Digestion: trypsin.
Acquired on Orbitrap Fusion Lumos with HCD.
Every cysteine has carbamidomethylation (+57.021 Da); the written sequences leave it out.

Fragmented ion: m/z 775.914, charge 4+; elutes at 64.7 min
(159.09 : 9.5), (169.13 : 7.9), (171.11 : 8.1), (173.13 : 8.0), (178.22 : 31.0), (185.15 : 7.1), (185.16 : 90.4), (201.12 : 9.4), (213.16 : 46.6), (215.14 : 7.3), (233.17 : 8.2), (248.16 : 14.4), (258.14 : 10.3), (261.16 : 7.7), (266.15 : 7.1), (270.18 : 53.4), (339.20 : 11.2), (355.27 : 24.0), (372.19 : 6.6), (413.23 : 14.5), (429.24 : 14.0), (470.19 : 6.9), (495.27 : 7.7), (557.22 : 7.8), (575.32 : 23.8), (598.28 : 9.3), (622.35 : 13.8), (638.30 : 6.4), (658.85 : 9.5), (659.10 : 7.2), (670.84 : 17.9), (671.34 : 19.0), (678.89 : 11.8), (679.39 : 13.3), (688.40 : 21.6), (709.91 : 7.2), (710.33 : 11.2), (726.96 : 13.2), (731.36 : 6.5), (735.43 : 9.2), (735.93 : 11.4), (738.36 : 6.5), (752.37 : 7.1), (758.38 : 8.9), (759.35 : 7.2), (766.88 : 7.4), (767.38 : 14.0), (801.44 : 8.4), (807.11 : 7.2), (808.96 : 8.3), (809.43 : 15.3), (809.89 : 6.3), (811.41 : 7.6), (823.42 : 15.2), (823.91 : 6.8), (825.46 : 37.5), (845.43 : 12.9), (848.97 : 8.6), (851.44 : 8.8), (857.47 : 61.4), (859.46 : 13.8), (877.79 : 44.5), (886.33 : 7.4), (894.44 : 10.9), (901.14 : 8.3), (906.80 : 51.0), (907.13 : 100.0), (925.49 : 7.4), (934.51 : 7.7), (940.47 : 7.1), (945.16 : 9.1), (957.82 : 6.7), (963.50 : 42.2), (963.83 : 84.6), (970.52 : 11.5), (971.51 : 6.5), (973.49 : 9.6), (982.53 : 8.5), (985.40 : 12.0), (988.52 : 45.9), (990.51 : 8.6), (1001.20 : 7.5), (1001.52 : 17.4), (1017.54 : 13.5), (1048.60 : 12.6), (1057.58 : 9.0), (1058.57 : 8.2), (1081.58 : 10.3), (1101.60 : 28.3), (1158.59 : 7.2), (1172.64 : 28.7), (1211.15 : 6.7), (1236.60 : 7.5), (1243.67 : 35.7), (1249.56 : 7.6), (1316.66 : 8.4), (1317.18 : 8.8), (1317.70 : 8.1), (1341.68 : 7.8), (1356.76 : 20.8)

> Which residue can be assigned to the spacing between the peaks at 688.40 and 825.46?
The peaks are 137.06 apart, matching histidine (H) with residue mass 137.06.

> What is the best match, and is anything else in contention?
VLGISPDEQKACWFILAAIYHLGAAGATK (0.99)

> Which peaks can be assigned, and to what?
imm. W: 159.09
internal LG: 171.11
internal IS-CO: 173.13
a(2): 185.16
internal IS: 201.12
b(2): 213.16
internal FI-CO: 233.17
y(2): 248.16
internal GIS: 258.14
internal FI: 261.16
b(3): 270.18
y(9)^2+: 413.23
y(7): 575.32
internal PDEQK: 598.28
y(13)^2+: 622.35
y(14)^2+: 678.89
y(14)^2+ isotope: 679.39
y(8): 688.40
y(15)^2+: 735.43
y(15)^2+ isotope: 735.93
y(16)^2+: 808.96
b(8): 811.41
y(9): 825.46
y(23)^3+: 845.43
y(24)^3+: 877.79
y(25)^3+: 906.80
y(25)^3+ isotope: 907.13
y(27)^3+: 963.50
y(27)^3+ isotope: 963.83
y(10)-H2O: 970.52
y(18)-NH3^2+: 973.49
y(10): 988.52
y(28)^3+: 1001.20
y(19)^2+: 1017.54
y(20)^2+: 1081.58
y(11): 1101.60
y(12): 1172.64
y(13): 1243.67
y(14): 1356.76

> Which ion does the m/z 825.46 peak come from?
Assignment for m/z 825.46: y(9), i.e. the last 9 residues (HLGAAGATK), charge 1+.

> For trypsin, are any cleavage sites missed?
n = 1; after K10.

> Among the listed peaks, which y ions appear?
y2, y7, y8, y9, y10, y11, y12, y13, y14, y15, y16, y19, y20, y23, y24, y25, y27 and y28.

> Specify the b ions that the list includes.
b2, b3 and b8.